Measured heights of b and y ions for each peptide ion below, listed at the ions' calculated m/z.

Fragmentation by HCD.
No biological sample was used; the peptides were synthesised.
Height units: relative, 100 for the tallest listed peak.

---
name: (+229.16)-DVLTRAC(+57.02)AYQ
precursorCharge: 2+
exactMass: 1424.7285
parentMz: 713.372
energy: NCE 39
ions:
  147.076: 16  # y_1
  310.140: 6  # y_2
  345.197: 100  # b_1
  407.753: 19  # b_5^2+
  443.271: 7  # b_6^2+
  444.266: 48  # b_2
  523.287: 14  # b_7^2+
  557.350: 71  # b_3
  558.805: 12  # b_8^2+
  640.337: 12  # b_9^2+
  658.397: 29  # b_4
  768.346: 7  # y_6
  869.393: 6  # y_7
  885.536: 3  # b_6
  982.477: 12  # y_8
  1081.546: 45  # y_9

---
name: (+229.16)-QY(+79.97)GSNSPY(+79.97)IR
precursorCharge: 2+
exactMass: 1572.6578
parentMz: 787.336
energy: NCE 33
ions:
  175.119: 100  # y_1
  288.203: 20  # y_2
  358.229: 45  # b_1
  531.233: 5  # y_3
  601.258: 24  # b_2
  628.285: 83  # y_4
  658.280: 14  # b_3
  715.317: 48  # y_5
  745.312: 12  # b_4
  829.360: 13  # y_6
  859.355: 41  # b_5
  916.392: 10  # y_7
  946.387: 38  # b_6
  973.414: 14  # y_8
  1216.444: 12  # y_9
  1286.469: 11  # b_8
  1399.553: 22  # b_9

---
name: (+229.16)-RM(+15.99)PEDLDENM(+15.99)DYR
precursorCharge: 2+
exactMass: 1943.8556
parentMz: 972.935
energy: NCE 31
ions:
  175.119: 8  # y_1
  338.182: 100  # y_2
  386.271: 10  # b_1
  453.209: 1  # y_3
  533.307: 2  # b_2
  714.288: 4  # y_5
  759.402: 2  # b_4
  843.330: 19  # y_6
  874.429: 19  # b_5
  1071.441: 24  # y_8
  1102.540: 13  # b_7
  1186.468: 3  # y_9
  1231.583: 2  # b_8
  1345.625: 1  # b_9
  1412.563: 3  # y_11
  1559.599: 1  # y_12
  1607.688: 7  # b_11

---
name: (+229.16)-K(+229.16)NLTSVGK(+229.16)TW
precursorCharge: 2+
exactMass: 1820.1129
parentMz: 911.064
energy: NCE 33
ions:
  587.428: 43  # b_1
  701.471: 29  # b_2
  720.424: 43  # y_4
  758.495: 100  # b_8^2+
  809.019: 86  # b_9^2+
  814.555: 29  # b_3
  819.493: 14  # y_5
  906.525: 29  # y_6
  915.603: 29  # b_4
  1002.635: 29  # b_5
  1007.572: 29  # y_7
  1101.703: 14  # b_6
  1234.699: 29  # y_9

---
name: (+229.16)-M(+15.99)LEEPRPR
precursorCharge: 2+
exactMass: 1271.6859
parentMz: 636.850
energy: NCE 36
ions:
  175.119: 22  # y_1
  263.166: 3  # y_4^2+
  272.172: 37  # y_2
  377.206: 12  # b_1
  490.290: 7  # b_2
  501.268: 4  # b_6^2+
  525.326: 100  # y_4
  619.332: 18  # b_3
  654.368: 19  # y_5
  748.375: 38  # b_4
  783.411: 10  # y_6
  896.495: 24  # y_7
  1001.529: 4  # b_6